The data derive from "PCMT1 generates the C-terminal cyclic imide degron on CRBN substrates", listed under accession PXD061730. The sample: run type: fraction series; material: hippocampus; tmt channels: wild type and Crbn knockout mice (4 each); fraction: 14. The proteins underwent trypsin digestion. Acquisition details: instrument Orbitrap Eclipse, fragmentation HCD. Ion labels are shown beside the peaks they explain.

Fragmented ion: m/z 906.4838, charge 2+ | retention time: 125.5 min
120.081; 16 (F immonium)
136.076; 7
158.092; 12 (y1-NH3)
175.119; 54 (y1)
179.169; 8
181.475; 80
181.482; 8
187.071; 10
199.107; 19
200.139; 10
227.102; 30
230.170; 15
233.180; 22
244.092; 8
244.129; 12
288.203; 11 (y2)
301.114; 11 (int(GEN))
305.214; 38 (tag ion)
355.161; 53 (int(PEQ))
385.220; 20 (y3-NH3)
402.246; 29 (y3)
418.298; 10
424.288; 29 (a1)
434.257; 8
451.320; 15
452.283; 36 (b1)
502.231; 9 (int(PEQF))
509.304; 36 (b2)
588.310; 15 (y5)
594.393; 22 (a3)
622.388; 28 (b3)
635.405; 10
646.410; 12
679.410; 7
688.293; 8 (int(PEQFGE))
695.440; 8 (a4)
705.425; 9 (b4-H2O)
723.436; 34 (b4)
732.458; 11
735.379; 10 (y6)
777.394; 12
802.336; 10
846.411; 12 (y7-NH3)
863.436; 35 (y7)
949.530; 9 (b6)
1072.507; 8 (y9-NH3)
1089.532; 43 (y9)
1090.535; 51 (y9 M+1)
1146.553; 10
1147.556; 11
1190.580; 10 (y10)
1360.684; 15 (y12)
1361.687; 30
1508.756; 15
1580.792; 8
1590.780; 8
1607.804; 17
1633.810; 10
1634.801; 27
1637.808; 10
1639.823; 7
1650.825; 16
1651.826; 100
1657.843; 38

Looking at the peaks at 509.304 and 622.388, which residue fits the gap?
The interval measures 113.084 and matches leucine or isoleucine (L/I), residue mass 113.084.

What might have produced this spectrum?
[TMTpro]-FGLTPEQFGENLR, 99%

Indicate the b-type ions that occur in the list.
b1, b2, b3, b4 and b6.

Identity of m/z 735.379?
The signal at m/z 735.379 corresponds to y6, namely the last 6 residues (FGENLR), charge 1+.